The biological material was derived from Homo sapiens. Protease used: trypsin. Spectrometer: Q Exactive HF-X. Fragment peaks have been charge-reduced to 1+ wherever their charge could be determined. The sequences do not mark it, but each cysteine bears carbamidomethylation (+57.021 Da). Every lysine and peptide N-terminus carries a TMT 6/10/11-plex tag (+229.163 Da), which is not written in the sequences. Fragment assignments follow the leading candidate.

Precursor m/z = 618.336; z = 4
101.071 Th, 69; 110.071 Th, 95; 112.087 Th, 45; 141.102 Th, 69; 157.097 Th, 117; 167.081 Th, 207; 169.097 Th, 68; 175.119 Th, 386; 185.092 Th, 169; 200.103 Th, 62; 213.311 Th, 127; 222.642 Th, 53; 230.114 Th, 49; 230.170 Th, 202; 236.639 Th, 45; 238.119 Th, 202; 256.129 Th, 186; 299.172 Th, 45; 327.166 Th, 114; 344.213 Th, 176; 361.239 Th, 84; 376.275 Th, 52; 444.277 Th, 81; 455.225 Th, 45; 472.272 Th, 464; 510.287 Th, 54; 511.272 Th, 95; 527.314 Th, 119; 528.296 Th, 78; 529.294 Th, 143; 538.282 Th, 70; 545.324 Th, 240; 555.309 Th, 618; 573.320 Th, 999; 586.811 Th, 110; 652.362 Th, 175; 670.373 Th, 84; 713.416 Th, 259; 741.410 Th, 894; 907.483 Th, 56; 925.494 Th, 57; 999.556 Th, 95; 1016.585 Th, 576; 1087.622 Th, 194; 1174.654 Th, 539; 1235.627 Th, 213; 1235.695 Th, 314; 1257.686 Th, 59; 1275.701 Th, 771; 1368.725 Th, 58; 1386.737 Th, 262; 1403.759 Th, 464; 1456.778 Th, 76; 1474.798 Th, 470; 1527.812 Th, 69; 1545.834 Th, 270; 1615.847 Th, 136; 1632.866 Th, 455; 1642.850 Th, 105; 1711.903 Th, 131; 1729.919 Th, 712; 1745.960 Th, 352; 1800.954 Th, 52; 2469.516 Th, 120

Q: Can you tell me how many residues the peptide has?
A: A total of 19 residues.

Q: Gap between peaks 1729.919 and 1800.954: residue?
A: The spacing of 71.035 matches alanine (A), whose residue mass is 71.037.

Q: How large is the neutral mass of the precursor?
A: First m/z − 1.00728, then × 4: 2469.315 Da.

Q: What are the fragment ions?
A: 175.119 = y1 | 1016.585 = y6 | 1087.622 = y7 | 1174.654 = y8 | 1275.701 = y9 | 1403.759 = y10 | 1474.798 = y11 | 1545.834 = y12 | 1632.866 = y13 | 1729.919 = y14 | 1800.954 = y15 | 344.213 = b1 | 472.272 = b2 | 573.320 = b3 | 670.373 = b4 | 741.410 = b5 | 925.494 = b7 | 999.556 = y6-NH3 | 1257.686 = y9-H2O | 1386.737 = y10-NH3 | 1456.778 = y11-H2O | 1527.812 = y12-H2O | 1615.847 = y13-NH3 | 1711.903 = y14-H2O | 555.309 = b3-H2O | 652.362 = b4-H2O | 907.483 = b7-H2O | 444.277 = a2 | 545.324 = a3 | 713.416 = a5 | 141.102 = internal PA-CO | 157.097 = internal PS-CO | 167.081 = internal PS-H2O | 169.097 = internal PA | 185.092 = internal PS | 200.103 = internal AQ | 230.114 = internal QT | 238.119 = internal APS-H2O | 256.129 = internal APS | 327.166 = internal QTP | 455.225 = internal PSAAQ | 101.071 = imm Q | 110.071 = imm H | 112.087 = imm R-NH3 | 230.170 = tag ion

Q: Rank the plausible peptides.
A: NQTPAPSAAQTSAPSKYHR, 0.99

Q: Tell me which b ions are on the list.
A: b1, b2, b3, b4, b5 and b7.

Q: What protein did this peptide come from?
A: Disco-interacting protein 2 homolog B (DIP2B, Q9P265), residues 69 to 87.

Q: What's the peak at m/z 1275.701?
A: m/z 1275.701 is identified as y9, representing the last 9 residues (TSAPSKYHR), charge 1+.